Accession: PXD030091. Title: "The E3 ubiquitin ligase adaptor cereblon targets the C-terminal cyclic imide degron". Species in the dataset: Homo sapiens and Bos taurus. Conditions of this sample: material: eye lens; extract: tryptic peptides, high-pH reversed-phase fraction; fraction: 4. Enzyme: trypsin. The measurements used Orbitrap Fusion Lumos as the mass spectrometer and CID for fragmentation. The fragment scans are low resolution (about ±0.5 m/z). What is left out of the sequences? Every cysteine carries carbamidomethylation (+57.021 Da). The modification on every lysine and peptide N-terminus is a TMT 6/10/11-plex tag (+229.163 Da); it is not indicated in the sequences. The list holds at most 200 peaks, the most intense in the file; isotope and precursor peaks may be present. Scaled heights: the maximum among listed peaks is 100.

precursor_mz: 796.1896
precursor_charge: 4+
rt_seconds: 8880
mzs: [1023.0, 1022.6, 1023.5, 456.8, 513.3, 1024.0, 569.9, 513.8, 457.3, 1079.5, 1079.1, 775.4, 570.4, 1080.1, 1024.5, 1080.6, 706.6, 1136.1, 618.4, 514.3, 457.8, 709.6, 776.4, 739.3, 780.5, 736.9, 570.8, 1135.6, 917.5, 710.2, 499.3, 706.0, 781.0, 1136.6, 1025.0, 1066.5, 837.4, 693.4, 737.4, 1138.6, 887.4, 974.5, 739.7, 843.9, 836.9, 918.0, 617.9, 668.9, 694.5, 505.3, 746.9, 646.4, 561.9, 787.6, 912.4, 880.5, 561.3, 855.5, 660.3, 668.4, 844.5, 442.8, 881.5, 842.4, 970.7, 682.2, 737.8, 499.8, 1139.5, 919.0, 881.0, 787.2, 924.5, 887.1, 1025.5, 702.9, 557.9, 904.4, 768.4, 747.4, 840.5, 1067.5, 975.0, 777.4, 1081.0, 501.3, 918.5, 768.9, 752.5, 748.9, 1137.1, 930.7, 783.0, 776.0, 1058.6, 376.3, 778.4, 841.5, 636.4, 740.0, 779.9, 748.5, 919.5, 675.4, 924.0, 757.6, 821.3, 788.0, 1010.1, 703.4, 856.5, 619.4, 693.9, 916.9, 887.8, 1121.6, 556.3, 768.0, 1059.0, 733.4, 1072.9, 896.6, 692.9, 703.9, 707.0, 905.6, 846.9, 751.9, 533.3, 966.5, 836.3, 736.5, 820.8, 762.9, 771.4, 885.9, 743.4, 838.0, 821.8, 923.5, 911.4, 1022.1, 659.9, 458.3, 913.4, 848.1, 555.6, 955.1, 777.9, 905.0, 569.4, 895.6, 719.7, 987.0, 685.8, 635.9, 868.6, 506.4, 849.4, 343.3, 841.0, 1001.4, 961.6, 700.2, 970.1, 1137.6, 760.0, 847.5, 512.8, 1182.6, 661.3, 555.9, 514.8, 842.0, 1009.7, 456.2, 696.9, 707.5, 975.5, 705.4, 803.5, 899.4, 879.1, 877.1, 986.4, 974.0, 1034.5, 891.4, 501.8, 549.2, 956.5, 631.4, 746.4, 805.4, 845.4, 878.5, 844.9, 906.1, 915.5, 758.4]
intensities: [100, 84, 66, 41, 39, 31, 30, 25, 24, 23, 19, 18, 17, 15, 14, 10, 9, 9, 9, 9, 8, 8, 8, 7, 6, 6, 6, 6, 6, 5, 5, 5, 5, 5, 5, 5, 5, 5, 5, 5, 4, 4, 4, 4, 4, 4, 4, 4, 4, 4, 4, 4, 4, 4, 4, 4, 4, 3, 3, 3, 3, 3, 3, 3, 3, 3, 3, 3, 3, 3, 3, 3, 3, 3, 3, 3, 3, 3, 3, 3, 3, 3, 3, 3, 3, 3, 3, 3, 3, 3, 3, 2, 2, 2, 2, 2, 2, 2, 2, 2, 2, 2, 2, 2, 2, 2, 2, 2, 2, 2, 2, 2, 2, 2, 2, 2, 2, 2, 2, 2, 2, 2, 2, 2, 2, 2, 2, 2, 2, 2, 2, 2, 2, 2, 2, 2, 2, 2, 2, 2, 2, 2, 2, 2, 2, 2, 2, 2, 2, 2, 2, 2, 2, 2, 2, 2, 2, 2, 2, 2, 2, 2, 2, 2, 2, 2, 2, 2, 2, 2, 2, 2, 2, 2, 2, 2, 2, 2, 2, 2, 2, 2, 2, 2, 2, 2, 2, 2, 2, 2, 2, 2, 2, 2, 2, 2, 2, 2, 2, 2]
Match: DSTIEHLLPLFLAQLKDECPEVR (almost certain)
Modified residues: only the fixed ones
Calculated mass: 3180.7259 Da
Cleavages seen: 7 of 22
From protein: Serine/threonine-protein phosphatase 2A 65 kDa regulatory subunit A alpha isoform (PPP2R1A, Q32PI5)
Location: 359-381
Observed mass: 3180.729 Da
Residues the ladder does not order: D1-T3, P9-E18, C19-R23
Peak identities: 660.3 = y5; 1023.0 = y15++; 1079.5 = y16++; 1136.1 = y17++; 533.3 = b3; 646.4 = b4; 775.4 = b5; 912.4 = b6; 456.8 = b6++; 513.3 = b7++; 1138.6 = b8; 569.9 = b8++; 618.4 = b9++ or a4; 661.3 = y5 13C; 913.4 = b6 13C; 1139.5 = b8 13C